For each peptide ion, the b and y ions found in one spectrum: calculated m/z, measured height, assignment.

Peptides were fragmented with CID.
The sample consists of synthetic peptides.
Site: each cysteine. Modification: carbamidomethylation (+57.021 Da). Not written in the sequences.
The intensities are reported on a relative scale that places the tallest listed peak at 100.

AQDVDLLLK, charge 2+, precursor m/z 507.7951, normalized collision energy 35
200.103 20 b2
260.197 3 y2
315.130 9 b3
373.281 3 y3
414.198 4 b4
472.277 8 y8++
486.365 7 y4
529.225 2 b5
601.392 13 y5
642.309 2 b6
700.460 15 y6
755.393 4 b7
815.487 100 y7
868.477 11 b8

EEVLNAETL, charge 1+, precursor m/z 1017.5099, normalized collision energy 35
358.161 5 b3
362.192 2 y3
471.245 3 b4
547.272 22 y5
585.288 19 b5
656.325 52 b6
660.356 38 y6
759.425 18 y7
785.368 89 b7
886.415 100 b8
888.467 2 y8

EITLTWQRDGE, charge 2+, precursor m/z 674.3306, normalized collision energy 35
243.134 6 b2
320.109 6 y3
344.182 10 b3
395.678 4 y6++
446.201 5 y7++
457.266 9 b4
476.210 61 y4
502.743 9 y8++
553.267 48 y9++
558.313 39 b5
572.293 12 b9++
600.804 41 b10++
604.269 59 y5
609.809 13 y10++
744.393 10 b6
790.348 100 y6
872.451 17 b7
891.396 95 y7
1004.480 20 y8
1028.552 21 b8
1105.527 29 y9
1143.579 10 b9
1200.601 2 b10

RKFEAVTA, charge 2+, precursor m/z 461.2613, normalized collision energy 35
191.103 49 y2
285.203 2 b2
290.171 3 y3
316.679 4 b5++
366.214 37 b6++
416.737 52 b7++
432.272 4 b3
561.314 13 b4
632.352 16 b5
731.420 100 b6

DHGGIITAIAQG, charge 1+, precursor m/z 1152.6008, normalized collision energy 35
367.136 2 b4
480.220 6 b5
593.304 14 b6
673.388 2 y7
694.352 8 b7
765.389 34 b8
843.493 1 y9
878.473 100 b9
900.515 2 y10
949.510 66 b10
1037.574 8 y11
1077.569 76 b11

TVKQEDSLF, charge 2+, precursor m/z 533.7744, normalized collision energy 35
166.086 31 y1
201.123 32 b2
279.170 11 y2
329.218 4 b3
351.177 3 b6++
366.202 4 y3
394.693 6 b7++
433.716 11 y7++
451.235 80 b8++
457.277 4 b4
481.229 6 y4
483.251 1 y8++
586.320 13 b5
610.272 2 y5
701.346 32 b6
738.330 10 y6
788.378 28 b7
866.425 90 y7
901.463 100 b8

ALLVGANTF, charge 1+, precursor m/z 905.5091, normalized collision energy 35
298.213 4 b3
381.177 4 y3
397.281 7 b4
452.214 2 y4
454.302 6 b5
509.235 20 y5
525.340 38 b6
608.304 57 y6
639.382 26 b7
721.388 37 y7
740.430 100 b8
834.472 1 y8

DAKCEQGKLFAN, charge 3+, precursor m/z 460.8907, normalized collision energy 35
133.061 6 y1
187.071 11 b2
204.098 4 y2
302.623 3 b5++
315.166 2 b3
325.187 2 y6++
351.166 3 y3
366.653 33 b6++
389.216 16 y7++
395.163 10 b7++
453.738 3 y8++
475.197 1 b4
515.753 5 b9++
533.753 3 y9++
589.287 50 b10++
592.345 3 y5
597.800 41 y10++
604.240 9 b5
624.806 100 b11++
633.319 6 y11++
649.367 29 y6
732.298 6 b6
777.425 1 y7
789.320 3 b7

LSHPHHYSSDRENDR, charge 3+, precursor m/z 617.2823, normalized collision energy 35
290.146 2 y2
338.182 10 b3
345.170 5 y5++
404.189 1 y3
533.231 2 y4
571.247 4 y9++
581.257 2 b10++
639.777 6 y10++
708.306 15 y11++
709.353 2 b6
723.829 1 b12++
756.832 100 y12++
825.362 3 y13++
838.364 15 b14++
872.416 1 b7
1161.507 2 b10